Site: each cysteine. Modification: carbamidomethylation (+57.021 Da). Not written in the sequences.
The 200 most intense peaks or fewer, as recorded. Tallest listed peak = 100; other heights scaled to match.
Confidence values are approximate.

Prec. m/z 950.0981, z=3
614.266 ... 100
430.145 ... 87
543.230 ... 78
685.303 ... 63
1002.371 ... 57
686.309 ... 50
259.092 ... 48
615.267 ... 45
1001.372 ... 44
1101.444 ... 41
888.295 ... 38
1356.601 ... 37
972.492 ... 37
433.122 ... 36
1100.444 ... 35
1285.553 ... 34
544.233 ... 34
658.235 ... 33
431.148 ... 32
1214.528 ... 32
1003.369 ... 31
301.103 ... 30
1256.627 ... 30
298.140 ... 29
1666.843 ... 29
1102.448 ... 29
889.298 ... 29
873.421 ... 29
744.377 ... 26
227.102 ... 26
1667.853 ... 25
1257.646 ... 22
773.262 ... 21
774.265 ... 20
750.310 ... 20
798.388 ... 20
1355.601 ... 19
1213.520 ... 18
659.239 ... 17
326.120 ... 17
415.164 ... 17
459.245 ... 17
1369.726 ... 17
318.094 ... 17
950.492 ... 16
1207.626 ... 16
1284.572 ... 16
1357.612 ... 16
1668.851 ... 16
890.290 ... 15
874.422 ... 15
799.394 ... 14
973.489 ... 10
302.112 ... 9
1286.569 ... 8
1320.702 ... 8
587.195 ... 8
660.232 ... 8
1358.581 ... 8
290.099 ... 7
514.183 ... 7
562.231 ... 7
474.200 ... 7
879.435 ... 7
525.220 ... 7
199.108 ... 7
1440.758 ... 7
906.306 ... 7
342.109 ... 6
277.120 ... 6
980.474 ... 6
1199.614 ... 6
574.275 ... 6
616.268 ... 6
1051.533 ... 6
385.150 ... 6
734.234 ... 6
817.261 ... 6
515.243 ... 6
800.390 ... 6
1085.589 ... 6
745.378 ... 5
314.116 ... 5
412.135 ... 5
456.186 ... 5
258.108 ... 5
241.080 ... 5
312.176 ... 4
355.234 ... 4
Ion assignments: 312.18 (y2 +HR) | 459.25 (y3 +F) | 574.28 (y4 +D) | 744.38 (y6 +GL) | 873.42 (y7 +E) | 972.49 (y8 +V) | 1085.59 (y9 +L) | 1199.61 (y10 +N) | 1256.63 (y11 +G) | 1369.73 (y12 +L) | 1440.76 (y13 +A) | 1666.84 (y15 +PE) | 318.09 (b2 +[Delta:H(2)C(2)]-MC) | 433.12 (b3 +D) | 587.20 (b5 +PG) | 734.23 (b6 +M[Oxidation]) | 906.31 (b8 +TA) | 817.26 (b7-H2O) | 888.30 (b8-H2O) | 290.10 (a2) | 298.14 (int PEA) | 474.20 (int PGM[Oxidation]TA) | 745.38 (y6 isotope) | 874.42 (y7 isotope) | 889.30 (b8-H2O isotope) | 973.49 (y8 isotope) | 1667.85 (y15 isotope) | 1668.85 (y15 2nd isotope)
Proposed peptide: [Delta:H(2)C(2)]-MCDPGM[Oxidation]TAFEPEALGNLVEGLDFHR
Confidence: 0.65
Lower-ranked matches: [Delta:H(2)C(2)]-MCDP[Oxidation]GMTAFEPEALGNLVEGLDFHR 0.20
Too few site-determining ions to place the modification firmly.
Protein: Calcium/calmodulin-dependent protein kinase type II subunit alpha (Camk2a, P11798)
Protein's organism: Mus musculus
Measured neutral mass: 2847.272 Da

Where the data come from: The specimen is from Mus musculus. Enzymatic digestion was performed using trypsin. Instrument used: Q Exactive Plus.